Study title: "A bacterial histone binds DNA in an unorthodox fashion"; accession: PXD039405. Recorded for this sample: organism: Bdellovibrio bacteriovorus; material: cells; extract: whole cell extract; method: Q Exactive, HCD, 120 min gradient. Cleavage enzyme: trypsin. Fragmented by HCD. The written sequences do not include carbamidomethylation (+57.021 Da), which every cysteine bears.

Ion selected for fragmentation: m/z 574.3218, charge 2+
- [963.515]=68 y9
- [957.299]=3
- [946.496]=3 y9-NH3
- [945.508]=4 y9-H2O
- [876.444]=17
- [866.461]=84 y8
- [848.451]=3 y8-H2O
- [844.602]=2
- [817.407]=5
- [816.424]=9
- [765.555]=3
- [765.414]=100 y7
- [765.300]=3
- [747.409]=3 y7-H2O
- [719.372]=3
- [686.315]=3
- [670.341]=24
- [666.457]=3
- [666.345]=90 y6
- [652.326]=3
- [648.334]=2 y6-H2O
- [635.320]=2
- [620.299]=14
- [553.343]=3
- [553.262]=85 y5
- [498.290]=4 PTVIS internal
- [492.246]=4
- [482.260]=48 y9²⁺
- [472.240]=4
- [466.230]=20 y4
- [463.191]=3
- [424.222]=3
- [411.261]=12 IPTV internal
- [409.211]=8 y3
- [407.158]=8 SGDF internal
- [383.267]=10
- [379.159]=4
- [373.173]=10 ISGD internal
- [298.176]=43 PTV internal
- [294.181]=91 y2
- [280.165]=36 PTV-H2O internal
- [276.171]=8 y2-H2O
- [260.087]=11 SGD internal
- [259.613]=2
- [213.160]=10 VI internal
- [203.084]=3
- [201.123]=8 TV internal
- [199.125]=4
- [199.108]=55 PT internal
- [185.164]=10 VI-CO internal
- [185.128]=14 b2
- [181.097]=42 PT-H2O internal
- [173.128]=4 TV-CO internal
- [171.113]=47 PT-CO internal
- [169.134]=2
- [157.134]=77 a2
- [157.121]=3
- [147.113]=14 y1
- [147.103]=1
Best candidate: AIPTVISGDFK
How sure: 99%
Close rivals: none
Formula: C53H86N12O16
Precursor mass error: +0.5 ppm
Backbone bonds with an ion: 9 of 10
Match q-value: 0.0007
Neutral mass: 1146.629 Da
Termini: one end was not made by the enzyme